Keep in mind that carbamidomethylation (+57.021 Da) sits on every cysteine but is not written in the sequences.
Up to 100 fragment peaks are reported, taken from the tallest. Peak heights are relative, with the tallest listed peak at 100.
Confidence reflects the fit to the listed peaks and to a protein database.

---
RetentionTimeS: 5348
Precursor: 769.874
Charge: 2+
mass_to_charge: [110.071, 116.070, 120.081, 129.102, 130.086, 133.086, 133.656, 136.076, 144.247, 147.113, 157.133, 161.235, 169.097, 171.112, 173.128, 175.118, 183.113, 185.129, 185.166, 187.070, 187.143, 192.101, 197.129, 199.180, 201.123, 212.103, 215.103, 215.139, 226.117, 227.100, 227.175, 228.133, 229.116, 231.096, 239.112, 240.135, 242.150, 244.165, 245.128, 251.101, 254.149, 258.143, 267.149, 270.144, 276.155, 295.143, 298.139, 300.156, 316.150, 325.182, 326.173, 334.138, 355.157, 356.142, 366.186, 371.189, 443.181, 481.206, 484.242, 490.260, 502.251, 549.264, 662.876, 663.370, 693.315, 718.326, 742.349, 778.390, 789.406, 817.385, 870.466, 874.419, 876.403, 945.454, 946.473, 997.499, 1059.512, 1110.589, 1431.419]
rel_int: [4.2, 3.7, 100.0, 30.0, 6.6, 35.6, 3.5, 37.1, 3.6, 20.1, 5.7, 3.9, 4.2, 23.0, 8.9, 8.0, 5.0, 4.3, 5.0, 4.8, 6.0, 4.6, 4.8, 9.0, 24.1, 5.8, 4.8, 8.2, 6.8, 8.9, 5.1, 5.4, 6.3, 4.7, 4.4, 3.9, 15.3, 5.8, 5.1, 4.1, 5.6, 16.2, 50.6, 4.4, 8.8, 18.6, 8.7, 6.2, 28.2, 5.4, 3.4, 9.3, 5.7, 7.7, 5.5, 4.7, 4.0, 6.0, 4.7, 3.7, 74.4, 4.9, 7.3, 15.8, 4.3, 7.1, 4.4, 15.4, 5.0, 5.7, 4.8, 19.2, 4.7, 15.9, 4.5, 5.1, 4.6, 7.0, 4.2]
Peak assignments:
* 120.081 = immonium F
* 129.102 = y1-18
* 130.086 = y1-17
* 147.113 = y1
* 157.133 = int LA-28
* 173.128 = int VT-28
* 183.113 = int VT-18
* 185.129 = int LA
* 187.070 = int AD
* 201.123 = int VT
* 227.100 = int PE
* 228.133 = int AGV
* 229.116 = int DL
* 242.150 = int LAG
* 258.143 = y2-18
* 267.149 = a2
* 276.155 = y2
* 295.143 = b2
* 298.139 = int VTD-18
* 300.156 = int ADL
* 316.150 = int VTD
* 334.138 = int FAD
* 356.142 = int PEE
* 366.186 = b3
* 371.189 = int ADLA
* 443.181 = int TDPE
* 481.206 = b4
* 484.242 = y4-18
* 502.251 = y4
* 718.326 = y6
* 817.385 = y7
* 874.419 = y8
* 945.454 = y9
* 946.473 = y9 M+1
Leading candidate: FFADLAGVTDPEEK
Confidence: 99%
Calculated mass: 1537.7300 Da | Share of listed intensity explained: 62% | Order not shown by the fragments: T9-D10, P11-E12

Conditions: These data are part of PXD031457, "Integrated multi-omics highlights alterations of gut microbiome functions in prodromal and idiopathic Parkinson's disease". Conditions of this sample: organism: human gut metagenome; material: feces. Proteolysis was carried out with trypsin. The data come from Q Exactive HF.